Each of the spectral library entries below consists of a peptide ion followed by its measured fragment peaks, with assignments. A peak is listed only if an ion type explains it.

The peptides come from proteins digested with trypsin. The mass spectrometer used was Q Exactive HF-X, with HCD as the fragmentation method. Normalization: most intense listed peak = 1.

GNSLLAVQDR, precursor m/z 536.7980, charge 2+
1. 172.074;0.24 <b2>
2. 175.121;0.23 <y1>
3. 241.096;0.40 <b3-H2O>
4. 259.107;0.29 <b3>
5. 354.181;0.15 <b4-H2O>
6. 355.164;0.22 <b4-NH3>
7. 418.210;0.22 <y3>
8. 517.280;0.40 <y4>
9. 588.318;1.00 <y5>
10. 701.403;0.95 <y6>
11. 814.488;0.20 <y7>
12. 901.522;0.17 <y8>
Posterior probability: 99%

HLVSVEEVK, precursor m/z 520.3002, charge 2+
1. 102.057;0.15 <imm(E)>
2. 110.073;1.00 <imm(H)>
3. 129.104;0.42 <y1-H2O>
4. 130.088;0.27 <y1-NH3>
5. 147.115;0.50 <y1>
6. 159.115;0.33 <int(VS-CO)>
7. 187.110;0.11 <int(VS)>
8. 201.126;0.09 <int(VE-CO)>
9. 223.158;0.83 <a2>
10. 229.122;0.11 <int(VE)>
11. 246.184;0.49 <y2>
12. 251.153;0.97 <b2>
13. 332.212;0.19 <b3-H2O>
14. 350.224;0.18 <b3>
15. 357.217;0.09 <y3-H2O>
16. 375.230;0.11 <y3>
17. 665.370;0.19 <b6>
18. 690.374;0.23 <y6>
19. 789.445;0.76 <y7>
20. 794.413;0.34 <b7>
21. 902.532;0.36 <y8>
Posterior probability: 99%